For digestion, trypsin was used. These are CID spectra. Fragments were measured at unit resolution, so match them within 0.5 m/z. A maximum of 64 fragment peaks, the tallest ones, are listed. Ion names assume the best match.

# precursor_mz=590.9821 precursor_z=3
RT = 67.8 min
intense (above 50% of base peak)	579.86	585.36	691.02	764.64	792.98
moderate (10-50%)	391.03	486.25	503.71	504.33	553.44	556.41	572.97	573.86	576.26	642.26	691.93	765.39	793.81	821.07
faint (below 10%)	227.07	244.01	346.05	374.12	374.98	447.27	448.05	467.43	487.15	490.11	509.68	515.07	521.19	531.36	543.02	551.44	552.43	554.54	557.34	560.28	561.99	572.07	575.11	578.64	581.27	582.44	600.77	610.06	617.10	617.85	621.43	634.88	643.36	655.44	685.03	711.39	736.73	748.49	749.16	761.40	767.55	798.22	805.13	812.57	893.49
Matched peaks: [(486.25, "y4"), (585.36, "y5"), (642.26, "y6"), (893.49, "y8"), (447.27, "y8²⁺"), (503.71, "y9²⁺"), (553.44, "y10²⁺"), (691.02, "y12²⁺"), (764.64, "y13²⁺"), (792.98, "y14²⁺"), (244.01, "b2"), (391.03, "b3"), (556.41, "b9-H2O²⁺"), (487.15, "y4 isotope")]
ID: WGFFQVINHGVPLEK (99%)
Modified residues: none | Mass error: -0.5 ppm | Explained intensity: 44% | Stretches of unproven order: F4-Q5, N8-H9, P12-K15